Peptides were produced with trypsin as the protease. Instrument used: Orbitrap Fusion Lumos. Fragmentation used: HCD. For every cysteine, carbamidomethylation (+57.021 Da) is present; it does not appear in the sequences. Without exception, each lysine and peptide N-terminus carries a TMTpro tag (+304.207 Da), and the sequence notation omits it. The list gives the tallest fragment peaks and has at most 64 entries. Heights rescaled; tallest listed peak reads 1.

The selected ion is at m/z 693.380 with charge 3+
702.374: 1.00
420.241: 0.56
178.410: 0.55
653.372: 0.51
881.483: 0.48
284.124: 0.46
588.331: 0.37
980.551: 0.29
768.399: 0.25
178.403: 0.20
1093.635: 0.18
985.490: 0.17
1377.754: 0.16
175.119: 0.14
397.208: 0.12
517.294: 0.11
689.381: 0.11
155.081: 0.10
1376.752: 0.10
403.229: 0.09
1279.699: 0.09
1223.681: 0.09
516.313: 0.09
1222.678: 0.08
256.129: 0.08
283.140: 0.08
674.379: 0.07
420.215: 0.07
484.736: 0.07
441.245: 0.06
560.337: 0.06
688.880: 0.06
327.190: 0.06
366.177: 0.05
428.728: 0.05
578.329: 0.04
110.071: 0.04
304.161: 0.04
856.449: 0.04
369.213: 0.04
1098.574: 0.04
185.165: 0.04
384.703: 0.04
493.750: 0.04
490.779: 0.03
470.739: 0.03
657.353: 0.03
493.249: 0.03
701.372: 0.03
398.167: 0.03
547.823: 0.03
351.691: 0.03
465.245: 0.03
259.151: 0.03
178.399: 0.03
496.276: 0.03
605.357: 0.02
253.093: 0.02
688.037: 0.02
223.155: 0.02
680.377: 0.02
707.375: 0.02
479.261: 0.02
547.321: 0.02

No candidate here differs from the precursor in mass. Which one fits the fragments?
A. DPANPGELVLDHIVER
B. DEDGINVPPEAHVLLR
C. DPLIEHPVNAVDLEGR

(A)
Count the b and y ions that match: 25 for A, 3 for B and 3 for C.

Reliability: 0.99
Peak labels: 702.374 b4, 420.241 b1, 653.372 y5, 881.483 y7, 284.124 int(PGE), 588.331 b3, 980.551 y8, 768.399 y6, 1093.635 y9, 985.490 b7, 1377.754 y12 13C, 175.119 y1, 397.208 int(PGEL), 517.294 b2, 155.081 int(PG), 1376.752 y12, 403.229 y3, 1279.699 y11, 1223.681 y10 13C, 516.313 y4, 1222.678 y10, 283.140 int(PAN), 674.379 a4, 441.245 y7^2, 560.337 a3, 688.880 y12^2, 327.190 y5^2, 366.177 int(LDH), 110.071 imm H, 304.161 y2, 856.449 b6, 1098.574 b8, 384.703 y6^2, 490.779 y8^2, 398.167 int(NPGE), 465.245 int(VLDH), 496.276 int(PGELV), 253.093 int(DH), 479.261 int(LDHI), 547.321 y9^2